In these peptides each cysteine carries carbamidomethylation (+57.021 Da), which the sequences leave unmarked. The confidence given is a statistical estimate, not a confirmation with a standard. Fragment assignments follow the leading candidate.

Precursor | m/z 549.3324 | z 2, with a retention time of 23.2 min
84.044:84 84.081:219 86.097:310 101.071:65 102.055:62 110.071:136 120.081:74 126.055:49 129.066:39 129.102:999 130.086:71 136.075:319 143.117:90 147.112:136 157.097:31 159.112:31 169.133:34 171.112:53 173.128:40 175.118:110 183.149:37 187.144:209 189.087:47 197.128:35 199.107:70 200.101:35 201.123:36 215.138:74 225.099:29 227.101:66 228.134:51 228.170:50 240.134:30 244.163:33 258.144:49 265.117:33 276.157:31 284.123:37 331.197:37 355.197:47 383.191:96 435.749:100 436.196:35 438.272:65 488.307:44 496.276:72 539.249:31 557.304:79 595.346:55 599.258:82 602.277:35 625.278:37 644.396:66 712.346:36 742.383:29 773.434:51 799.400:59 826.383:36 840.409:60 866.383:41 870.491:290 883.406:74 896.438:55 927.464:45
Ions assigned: 147.112: y1 | 276.157: y2 | 488.307: y4 | 644.396: y6 | 773.434: y7 | 870.491: y8 | 435.749: y8^2+ | 228.170: b2 | 129.102: y1-18 | 130.086: y1-17 | 258.144: y2-18 | 284.123: internal PEG | 355.197: internal KPE | 383.191: internal PEGV | 496.276: internal PEGVL | 595.346: internal PEGVLV | 84.044: E-18 immonium | 84.081: K-17 immonium | 86.097: L/I immonium | 102.055: E immonium
Best match: VKPEGVLVEK - 0.99
PTMs: none
Theoretical neutral mass: 1096.6492 Da
Mass error: +0.9 ppm
Intensity explained: 52%
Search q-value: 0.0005
Protein's organism: Homo sapiens
Cleavage: one end was not made by the enzyme

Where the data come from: The analysed material came from Homo sapiens. Saliva from people presenting with symptoms suggestive of tuberculosis was profiled by label-free shotgun proteomics to find candidate diagnostic protein biomarkers. Eleven confirmed TB cases were age-matched with eleven patients with other respiratory diseases, and pooled TB and non-TB samples were also run. Sample conditions: material: saliva. Proteolysis: trypsin. Acquisition details: instrument Q Exactive, fragmentation HCD.